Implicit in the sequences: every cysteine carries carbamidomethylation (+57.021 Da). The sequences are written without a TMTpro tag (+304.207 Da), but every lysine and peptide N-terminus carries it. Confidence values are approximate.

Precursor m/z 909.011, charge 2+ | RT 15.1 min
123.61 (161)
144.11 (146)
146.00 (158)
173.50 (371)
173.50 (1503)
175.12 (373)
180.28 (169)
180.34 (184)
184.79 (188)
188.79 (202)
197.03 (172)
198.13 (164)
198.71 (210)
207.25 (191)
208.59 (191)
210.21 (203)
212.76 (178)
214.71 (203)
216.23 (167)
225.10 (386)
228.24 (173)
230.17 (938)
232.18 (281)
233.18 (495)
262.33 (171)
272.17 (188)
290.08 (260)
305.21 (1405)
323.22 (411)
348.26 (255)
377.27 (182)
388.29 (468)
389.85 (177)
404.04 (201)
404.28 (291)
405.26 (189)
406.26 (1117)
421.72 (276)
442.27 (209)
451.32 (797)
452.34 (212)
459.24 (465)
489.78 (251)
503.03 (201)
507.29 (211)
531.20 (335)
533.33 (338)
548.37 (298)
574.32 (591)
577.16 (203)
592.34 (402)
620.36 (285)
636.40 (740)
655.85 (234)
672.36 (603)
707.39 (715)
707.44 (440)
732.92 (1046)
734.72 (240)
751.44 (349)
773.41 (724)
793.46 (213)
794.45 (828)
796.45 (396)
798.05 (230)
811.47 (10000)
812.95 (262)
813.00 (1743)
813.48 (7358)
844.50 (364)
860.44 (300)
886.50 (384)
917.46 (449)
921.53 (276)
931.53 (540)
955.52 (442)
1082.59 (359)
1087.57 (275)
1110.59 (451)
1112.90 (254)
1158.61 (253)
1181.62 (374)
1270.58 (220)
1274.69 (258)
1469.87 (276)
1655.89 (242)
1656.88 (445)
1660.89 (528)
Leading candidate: THETLSHAGQK
Confidence: fairly high, 90%
Formula: C66[13C]14H131N19[15N]4O24
Calculated monoisotopic mass: 1816.0088 Da
Intensity explained: 18%
Source protein: TPD52 like 1 (Tpd52l1, A0A8I6G8U7)
Organism: Rattus norvegicus
Observed mass: 1816.007 Da
Residues whose order the peaks leave open: G9-Q10
Assigned peaks:
mz,ion
451.32,y1
636.40,y3
707.44,y4
844.50,y5
931.53,y6
1274.69,y9
406.26,b1
672.36,b3
773.41,b4
886.50,b5
1110.59,b7
1181.62,b8
955.52,b6-H2O
1082.59,a7
305.21,whole tag

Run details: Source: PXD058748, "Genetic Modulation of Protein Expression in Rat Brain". Source organism: Rattus norvegicus. Recorded for this sample: material: whole brain. Digestion protease: trypsin. Instrument and fragmentation method: Orbitrap Fusion, HCD.